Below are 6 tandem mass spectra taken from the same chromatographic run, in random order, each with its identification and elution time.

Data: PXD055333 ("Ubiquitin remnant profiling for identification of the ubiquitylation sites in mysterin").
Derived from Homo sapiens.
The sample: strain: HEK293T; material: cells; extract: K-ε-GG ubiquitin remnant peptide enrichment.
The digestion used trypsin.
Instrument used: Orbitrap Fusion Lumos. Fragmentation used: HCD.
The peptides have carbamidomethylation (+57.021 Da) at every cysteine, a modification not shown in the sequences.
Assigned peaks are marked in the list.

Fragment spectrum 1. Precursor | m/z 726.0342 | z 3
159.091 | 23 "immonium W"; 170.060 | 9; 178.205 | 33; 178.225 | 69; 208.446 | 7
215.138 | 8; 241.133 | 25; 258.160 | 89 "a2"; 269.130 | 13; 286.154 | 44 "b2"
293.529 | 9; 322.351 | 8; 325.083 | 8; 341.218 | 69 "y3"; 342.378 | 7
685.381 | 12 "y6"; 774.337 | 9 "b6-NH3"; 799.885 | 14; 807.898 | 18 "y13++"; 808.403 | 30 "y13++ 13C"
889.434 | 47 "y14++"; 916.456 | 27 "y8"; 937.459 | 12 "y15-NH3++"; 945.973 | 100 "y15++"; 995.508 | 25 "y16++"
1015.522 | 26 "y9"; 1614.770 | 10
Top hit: WVIYNDQK[GG]VCASEKPPK
Probability: 0.99
RT: 54.8 min

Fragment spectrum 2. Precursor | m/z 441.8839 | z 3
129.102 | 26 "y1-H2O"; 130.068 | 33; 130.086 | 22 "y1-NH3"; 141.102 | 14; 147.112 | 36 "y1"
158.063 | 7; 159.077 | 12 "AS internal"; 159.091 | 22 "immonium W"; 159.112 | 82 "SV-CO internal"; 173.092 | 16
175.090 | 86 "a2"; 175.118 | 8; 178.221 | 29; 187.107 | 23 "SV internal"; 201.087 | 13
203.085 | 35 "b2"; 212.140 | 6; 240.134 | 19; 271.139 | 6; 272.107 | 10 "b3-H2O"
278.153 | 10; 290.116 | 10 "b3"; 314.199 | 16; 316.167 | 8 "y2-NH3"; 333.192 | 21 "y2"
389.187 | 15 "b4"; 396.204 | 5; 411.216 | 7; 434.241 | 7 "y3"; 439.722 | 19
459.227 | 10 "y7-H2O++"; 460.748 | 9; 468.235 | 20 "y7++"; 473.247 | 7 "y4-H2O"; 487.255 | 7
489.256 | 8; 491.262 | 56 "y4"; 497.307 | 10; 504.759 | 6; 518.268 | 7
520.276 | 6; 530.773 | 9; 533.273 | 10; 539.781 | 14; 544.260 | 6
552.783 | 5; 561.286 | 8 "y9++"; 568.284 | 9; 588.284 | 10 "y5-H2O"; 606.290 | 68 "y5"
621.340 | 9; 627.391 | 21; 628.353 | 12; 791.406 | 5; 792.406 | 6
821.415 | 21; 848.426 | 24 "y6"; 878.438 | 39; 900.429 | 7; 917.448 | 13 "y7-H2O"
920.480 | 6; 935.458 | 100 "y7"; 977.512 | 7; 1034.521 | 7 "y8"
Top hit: MASVSK[GG]DGTWK
Probability: 0.99
RT: 44.0 min

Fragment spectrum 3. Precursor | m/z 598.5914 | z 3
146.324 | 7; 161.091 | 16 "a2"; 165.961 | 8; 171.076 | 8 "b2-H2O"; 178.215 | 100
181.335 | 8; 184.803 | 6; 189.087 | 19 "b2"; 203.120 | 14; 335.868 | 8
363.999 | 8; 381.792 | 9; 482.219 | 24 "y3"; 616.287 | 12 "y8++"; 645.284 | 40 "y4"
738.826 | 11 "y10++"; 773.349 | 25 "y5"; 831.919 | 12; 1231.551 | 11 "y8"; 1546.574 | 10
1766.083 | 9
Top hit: TSEMNTDK[GG]QYFCR
Probability: 0.99
RT: 49.3 min

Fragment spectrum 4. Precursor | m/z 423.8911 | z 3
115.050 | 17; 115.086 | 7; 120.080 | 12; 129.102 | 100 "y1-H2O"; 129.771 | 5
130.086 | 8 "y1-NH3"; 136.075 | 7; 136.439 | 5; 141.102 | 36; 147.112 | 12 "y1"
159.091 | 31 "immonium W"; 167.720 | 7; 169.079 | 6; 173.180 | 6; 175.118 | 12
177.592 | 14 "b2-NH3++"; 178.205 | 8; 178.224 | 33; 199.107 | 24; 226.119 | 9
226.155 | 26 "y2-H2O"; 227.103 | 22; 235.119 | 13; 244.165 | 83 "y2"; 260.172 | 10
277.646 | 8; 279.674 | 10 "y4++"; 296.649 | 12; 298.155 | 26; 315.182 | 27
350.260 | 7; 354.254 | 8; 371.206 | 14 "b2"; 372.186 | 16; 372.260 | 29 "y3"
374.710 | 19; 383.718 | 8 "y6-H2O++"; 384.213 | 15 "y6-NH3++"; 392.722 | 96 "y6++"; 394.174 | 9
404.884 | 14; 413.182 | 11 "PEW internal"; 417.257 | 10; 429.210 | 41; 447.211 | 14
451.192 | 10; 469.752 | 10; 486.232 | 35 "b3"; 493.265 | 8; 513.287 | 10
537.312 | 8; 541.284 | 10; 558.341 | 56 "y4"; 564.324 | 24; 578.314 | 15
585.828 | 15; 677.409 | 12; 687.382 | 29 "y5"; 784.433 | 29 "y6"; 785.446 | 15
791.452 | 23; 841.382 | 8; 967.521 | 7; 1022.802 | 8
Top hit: K[GG]QDPEWKPK
Probability: 0.99
RT: 33.0 min

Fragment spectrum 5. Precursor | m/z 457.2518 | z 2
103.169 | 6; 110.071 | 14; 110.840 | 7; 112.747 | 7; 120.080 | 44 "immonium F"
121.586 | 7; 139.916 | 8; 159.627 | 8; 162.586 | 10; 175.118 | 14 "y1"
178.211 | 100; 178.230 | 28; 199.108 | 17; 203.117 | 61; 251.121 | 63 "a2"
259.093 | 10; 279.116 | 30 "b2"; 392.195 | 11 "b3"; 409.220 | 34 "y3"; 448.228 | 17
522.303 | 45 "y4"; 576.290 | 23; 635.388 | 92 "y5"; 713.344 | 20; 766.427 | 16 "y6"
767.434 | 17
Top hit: FMLLFSR
Probability: 0.99
RT: 80.2 min

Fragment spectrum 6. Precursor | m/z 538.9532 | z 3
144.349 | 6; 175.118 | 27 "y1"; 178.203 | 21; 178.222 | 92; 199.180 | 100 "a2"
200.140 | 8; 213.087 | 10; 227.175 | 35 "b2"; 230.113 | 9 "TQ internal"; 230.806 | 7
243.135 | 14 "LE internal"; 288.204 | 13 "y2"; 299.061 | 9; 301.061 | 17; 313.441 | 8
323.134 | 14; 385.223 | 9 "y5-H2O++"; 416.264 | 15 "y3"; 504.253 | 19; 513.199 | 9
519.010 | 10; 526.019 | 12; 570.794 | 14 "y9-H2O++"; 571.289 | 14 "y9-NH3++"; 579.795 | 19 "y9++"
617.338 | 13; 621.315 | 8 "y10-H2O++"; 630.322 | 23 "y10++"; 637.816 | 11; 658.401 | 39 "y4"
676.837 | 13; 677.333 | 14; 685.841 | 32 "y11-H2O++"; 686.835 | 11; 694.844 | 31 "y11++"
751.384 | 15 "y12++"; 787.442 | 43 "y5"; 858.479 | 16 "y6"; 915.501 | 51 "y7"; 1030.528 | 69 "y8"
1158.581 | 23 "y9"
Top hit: LLETQDGAEK[GG]QLR
Probability: 0.99
RT: 48.3 min